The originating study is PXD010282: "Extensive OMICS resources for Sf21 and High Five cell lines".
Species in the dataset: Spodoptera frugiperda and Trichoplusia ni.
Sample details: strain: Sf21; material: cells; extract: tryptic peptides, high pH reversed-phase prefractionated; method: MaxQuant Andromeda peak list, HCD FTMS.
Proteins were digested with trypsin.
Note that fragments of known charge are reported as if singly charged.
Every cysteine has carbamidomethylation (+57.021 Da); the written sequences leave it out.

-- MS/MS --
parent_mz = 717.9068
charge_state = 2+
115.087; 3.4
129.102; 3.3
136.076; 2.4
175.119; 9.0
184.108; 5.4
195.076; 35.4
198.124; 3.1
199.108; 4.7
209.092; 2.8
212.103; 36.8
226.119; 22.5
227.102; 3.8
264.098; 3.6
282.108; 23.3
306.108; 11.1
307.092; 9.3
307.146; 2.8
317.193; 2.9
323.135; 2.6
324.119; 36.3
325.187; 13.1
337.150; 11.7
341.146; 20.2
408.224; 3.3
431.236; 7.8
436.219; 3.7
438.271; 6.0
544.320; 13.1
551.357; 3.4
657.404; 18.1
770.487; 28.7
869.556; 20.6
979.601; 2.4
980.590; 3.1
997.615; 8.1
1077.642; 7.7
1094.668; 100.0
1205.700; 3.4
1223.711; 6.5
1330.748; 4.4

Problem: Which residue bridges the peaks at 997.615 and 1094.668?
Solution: That is a gap of 97.053, so it matches proline (P) (residue mass 97.053).

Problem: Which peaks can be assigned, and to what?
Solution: 175.119 -> y1 +R, 317.193 -> y3 +AA, 431.236 -> y4 +N, 544.320 -> y5 +L, 657.404 -> y6 +L, 770.487 -> y7 +L, 869.556 -> y8 +V, 997.615 -> y9 +Q, 1094.668 -> y10 +P, 1223.711 -> y11 +E, 212.103 -> b2 +NP, 341.146 -> b3 +E, 980.590 -> y9-NH3, 1077.642 -> y10-NH3, 1205.700 -> y11-H2O, 195.076 -> b2-NH3, 323.135 -> b3-H2O, 324.119 -> b3-NH3, 184.108 -> a2, 198.124 -> internal PQ-CO, 199.108 -> internal PE-CO, 209.092 -> internal PE-H2O, 226.119 -> internal PQ, 227.102 -> internal PE, 325.187 -> internal PQV, 438.271 -> internal PQVL, 551.357 -> internal PQVLL

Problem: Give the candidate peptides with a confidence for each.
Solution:
1. NPEPQVLLLNAAR: 99%

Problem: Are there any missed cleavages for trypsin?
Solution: Zero.